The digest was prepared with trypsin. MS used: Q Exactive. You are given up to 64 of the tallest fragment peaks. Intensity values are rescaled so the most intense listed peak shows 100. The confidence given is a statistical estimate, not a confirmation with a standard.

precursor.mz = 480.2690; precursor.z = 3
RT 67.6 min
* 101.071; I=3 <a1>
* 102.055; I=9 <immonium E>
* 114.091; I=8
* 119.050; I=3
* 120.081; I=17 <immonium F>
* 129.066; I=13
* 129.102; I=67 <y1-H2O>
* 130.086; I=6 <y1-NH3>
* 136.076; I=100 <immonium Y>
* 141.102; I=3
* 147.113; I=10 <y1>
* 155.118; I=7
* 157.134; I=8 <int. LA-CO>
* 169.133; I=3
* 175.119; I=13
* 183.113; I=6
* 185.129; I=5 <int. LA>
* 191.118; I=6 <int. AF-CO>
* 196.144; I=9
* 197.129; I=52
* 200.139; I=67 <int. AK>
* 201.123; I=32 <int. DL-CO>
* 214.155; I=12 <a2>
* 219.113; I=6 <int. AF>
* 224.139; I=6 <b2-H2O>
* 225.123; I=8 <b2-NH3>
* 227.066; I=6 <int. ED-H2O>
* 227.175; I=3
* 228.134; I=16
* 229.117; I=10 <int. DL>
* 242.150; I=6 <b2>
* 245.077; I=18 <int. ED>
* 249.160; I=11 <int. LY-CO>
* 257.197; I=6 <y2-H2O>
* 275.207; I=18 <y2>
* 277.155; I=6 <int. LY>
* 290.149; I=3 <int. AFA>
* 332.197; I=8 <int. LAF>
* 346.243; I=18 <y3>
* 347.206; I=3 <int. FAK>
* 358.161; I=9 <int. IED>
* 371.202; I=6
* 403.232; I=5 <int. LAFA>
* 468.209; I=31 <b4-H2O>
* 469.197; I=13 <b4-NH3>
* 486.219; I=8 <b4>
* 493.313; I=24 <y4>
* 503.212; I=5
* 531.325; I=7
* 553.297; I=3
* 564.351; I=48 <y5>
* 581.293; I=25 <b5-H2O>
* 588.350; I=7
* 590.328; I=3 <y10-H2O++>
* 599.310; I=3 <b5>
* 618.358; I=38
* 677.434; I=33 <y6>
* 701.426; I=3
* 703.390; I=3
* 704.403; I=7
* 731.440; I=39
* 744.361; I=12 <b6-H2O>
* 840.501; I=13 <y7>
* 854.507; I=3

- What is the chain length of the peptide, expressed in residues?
  The peptide is 12 residues long.

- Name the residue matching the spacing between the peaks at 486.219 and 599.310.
  gap=113.091; residue=leucine or isoleucine (L/I); residue mass=113.084

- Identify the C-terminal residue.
  Lysine, K.

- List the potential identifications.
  {"QIEDLYLAFAKK": "99%"}

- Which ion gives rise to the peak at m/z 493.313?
  What appears at m/z 493.313 is y4, namely the last 4 residues (FAKK), charge 1+.

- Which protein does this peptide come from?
  SH3 domain-containing protein (DPMN_194384, A0A9D3XYY4), residues 1739 to 1750; the same sequence is also encoded elsewhere (other genes: 2).

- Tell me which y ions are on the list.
  y1, y2, y3, y4, y5, y6 and y7.